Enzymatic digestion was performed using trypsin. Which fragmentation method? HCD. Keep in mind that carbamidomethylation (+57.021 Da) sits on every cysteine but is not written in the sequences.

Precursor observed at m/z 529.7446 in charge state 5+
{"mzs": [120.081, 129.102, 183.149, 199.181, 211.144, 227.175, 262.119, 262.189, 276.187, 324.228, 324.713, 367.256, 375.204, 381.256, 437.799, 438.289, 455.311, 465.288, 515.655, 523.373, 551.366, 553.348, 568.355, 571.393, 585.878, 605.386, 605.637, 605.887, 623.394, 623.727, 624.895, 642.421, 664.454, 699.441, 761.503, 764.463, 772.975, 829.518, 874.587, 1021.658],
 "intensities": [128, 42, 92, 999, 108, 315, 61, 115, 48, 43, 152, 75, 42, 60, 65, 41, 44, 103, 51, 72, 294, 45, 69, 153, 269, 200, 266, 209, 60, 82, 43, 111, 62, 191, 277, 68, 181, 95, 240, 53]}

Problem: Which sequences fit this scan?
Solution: LLPLRALPLLFNLIKVVPRVFGR
Posterior probability: 0.99

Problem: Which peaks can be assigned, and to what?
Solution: 120.081 is imm F | 183.149 is internal LP-CO | 199.181 is a2 | 211.144 is internal LP | 227.175 is b2 | 262.119 is internal FN | 324.228 is b3 | 375.204 is internal LFN | 437.799 is b8^2 | 465.288 is y8^2 | 515.655 is y13^3 | 551.366 is internal PLRAL | 553.348 is y14^3 | 585.878 is y10^2 | 623.394 is y16^3 | 623.727 is y16^3 M+1 | 642.421 is y11^2 | 664.454 is b6 | 699.441 is y12^2 | 764.463 is y13-NH3^2 | 772.975 is y13^2 | 829.518 is y14^2 | 874.587 is b8

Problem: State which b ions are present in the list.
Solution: b2, b3, b6 and b8.

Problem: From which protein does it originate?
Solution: NLR family member X1 (NLRX1, Q86UT6), residues 543 to 565.

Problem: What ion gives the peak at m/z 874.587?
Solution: m/z 874.587 is labelled b8, which refers to the first 8 residues (LLPLRALP), charge 1+.